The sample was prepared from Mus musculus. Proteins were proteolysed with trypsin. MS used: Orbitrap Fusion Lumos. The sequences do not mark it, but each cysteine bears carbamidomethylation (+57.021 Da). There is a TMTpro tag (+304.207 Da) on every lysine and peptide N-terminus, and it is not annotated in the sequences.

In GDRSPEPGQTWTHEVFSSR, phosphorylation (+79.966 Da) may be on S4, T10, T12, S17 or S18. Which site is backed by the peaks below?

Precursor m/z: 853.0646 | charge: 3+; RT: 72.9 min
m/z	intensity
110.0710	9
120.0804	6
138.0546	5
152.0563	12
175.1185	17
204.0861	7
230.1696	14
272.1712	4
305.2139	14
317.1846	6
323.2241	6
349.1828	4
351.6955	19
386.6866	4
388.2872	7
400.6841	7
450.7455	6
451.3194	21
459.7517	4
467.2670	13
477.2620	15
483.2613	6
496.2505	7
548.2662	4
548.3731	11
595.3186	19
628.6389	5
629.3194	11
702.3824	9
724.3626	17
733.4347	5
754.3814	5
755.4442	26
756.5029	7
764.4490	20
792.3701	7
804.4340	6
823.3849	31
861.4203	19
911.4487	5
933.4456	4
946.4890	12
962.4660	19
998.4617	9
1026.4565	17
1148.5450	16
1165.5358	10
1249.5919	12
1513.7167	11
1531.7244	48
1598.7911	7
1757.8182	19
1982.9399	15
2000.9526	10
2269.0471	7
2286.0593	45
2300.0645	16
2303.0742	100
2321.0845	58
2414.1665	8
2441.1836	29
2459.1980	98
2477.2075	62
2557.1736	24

Supporting ion data: b(6)+ at 1026.4565, y(13)+ at 1531.7244 and y(15)+ at 1757.8182. Fit: S4, not T10. The observation of y(8)+ at 962.4660, y(13)+ at 1531.7244 and y(15)+ at 1757.8182 is consistent with S4 and inconsistent with T12. Evidence: y(7)+ at 861.4203, y(8)+ at 962.4660 and y(13)+ at 1531.7244. Fits S4. Does not fit S17. The site is S4, and the peptide is written GDRS[+79.9663]PEPGQTWTHEVFSSR.

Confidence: 99%
Fragment ions: [(175.1185, "y(1)+"), (349.1828, "y(3)+"), (496.2505, "y(4)+"), (595.3186, "y(5)+"), (724.3626, "y(6)+"), (861.4203, "y(7)+"), (962.4660, "y(8)+"), (1148.5450, "y(9)+"), (1249.5919, "y(10)+"), (1531.7244, "y(13)+"), (1757.8182, "y(15)+"), (477.2620, "b(2)+"), (317.1846, "b(3)++"), (400.6841, "b(4)++"), (1026.4565, "b(6)+"), (1513.7167, "y(13)-H2O+"), (1982.9399, "y(17)-H3PO4+"), (702.3824, "b(4)-H3PO4+"), (351.6955, "b(4)-H3PO4++"), (1598.7911, "b(12)-H3PO4+"), (998.4617, "a(6)+"), (2557.1736, "precursor+"), (110.0710, "imm H"), (120.0804, "imm F"), (305.2139, "whole tag")]